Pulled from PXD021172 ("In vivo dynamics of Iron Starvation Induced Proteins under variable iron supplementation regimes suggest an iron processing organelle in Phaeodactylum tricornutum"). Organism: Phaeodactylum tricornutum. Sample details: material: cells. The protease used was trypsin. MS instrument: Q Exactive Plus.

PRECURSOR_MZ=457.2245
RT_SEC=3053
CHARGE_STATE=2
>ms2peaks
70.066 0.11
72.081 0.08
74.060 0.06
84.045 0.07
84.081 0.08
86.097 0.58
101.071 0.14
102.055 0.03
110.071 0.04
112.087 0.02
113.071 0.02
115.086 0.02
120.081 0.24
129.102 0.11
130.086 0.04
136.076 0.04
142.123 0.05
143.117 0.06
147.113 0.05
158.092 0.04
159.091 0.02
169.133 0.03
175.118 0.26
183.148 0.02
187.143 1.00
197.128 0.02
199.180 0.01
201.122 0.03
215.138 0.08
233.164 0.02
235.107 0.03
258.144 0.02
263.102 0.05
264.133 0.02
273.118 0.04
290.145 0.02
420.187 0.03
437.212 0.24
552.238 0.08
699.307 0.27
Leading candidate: TIFDFDR
Reliability: near certain, 99%
Close rivals: none
Molecular formula: C42H60N10O13
Calculated mass: 912.4341 Da
Mass error: +0.3 ppm
Share of listed intensity explained: 73%
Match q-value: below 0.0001
Protein: Uncharacterized protein (PHATRDRAFT_49509, B7GAU8)
Organism: Phaeodactylum tricornutum
Precursor neutral mass: 912.434 Da
Order taken from the database: T1-I2
Peaks accounted for: y1+ = 175.118 | y2+ = 290.145 | y3+ = 437.212 | y4+ = 552.238 | y5+ = 699.307 | b2+ = 215.138 | y1-NH3+ = 158.092 | y2-NH3+ = 273.118 | y3-NH3+ = 420.187 | b2-H2O+ = 197.128 | a1+ = 74.060 | a2+ = 187.143 | internal FD-CO = 235.107 | internal FD = 263.102 | imm L/I = 86.097 | imm R-NH3 = 112.087 | imm F = 120.081